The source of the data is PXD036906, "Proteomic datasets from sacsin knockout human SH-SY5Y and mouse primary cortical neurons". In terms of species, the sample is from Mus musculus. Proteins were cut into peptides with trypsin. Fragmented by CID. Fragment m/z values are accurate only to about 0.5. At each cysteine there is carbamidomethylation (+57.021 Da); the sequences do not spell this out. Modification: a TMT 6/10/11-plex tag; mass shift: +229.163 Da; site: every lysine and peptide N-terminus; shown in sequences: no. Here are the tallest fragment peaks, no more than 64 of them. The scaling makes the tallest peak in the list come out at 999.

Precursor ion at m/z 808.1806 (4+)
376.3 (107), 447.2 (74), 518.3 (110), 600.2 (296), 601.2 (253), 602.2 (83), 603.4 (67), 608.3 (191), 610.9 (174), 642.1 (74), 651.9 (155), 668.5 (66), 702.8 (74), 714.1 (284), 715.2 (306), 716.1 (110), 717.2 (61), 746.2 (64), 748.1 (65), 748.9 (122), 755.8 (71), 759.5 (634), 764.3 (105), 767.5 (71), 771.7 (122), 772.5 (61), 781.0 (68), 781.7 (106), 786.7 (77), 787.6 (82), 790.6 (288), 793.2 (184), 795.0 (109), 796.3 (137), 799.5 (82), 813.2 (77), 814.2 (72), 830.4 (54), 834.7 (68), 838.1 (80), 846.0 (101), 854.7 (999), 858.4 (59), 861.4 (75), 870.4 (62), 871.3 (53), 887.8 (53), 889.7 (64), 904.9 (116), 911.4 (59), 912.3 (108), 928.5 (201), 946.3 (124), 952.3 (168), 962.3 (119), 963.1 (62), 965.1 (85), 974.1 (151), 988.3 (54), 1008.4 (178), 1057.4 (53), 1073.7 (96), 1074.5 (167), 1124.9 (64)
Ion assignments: 376.3 = y1+ +K | 447.2 = y2+ +A | 518.3 = y3+ +A | 759.5 = y5+ +QI | 870.4 = y15++ | 1008.4 = y18++ +SGM | 781.7 = b14++ | 846.0 = b15++ +E
Sequence: ASEISIASQVSGMAESYTASSIAQIAAK (0.90)
Mods: only the fixed ones
Elemental formula: C133[13C]8H235N33[15N]2O48S
Theoretical neutral mass: 3228.6954 Da
Bond coverage: 8 of 27